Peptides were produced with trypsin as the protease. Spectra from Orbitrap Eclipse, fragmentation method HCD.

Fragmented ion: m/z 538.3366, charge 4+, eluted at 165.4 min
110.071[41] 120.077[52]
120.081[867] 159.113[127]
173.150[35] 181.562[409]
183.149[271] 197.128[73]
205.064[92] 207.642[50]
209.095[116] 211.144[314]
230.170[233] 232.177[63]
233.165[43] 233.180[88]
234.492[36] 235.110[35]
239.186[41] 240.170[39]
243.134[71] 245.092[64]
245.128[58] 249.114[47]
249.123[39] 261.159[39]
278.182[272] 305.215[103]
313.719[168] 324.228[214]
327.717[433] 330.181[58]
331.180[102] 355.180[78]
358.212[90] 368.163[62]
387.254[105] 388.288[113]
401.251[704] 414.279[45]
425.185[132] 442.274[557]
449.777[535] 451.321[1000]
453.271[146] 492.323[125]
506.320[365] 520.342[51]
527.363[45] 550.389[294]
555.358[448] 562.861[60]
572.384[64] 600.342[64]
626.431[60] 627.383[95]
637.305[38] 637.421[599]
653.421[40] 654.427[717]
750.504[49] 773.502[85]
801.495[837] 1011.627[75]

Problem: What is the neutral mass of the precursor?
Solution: First m/z − 1.00728, then × 4: 2149.317 Da.

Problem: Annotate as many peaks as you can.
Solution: 451.321 is y1 +K[TMTpro], 550.389 is y2 +V, 637.421 is y3 +S, 750.504 is y4 +L, 442.274 is b1 +[TMTpro]-H, 555.358 is b2 +L, 278.182 is b2++, 654.427 is b3 +V, 327.717 is b3++, 801.495 is b4 +F, 401.251 is b4++, 449.777 is b5++ +P, 1011.627 is b6 +L, 506.320 is b6++, 562.861 is b7++ +L, 627.383 is b8++ +E, 414.279 is a1, 527.363 is a2, 626.431 is a3, 773.502 is a4, 183.149 is internal PL-CO, 211.144 is internal PL, 233.165 is internal FL-CO, 243.134 is internal LE, 245.128 is internal FP, 261.159 is internal FL, 324.228 is internal PLL, 358.212 is internal FPL, 453.271 is internal PLLE, 600.342 is internal PLLEF, 110.071 is immonium H, 120.081 is immonium F, 305.215 is tag ion

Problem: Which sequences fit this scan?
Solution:
1) [TMTpro]-HLVFPLLEFLSVK[TMTpro] | 99%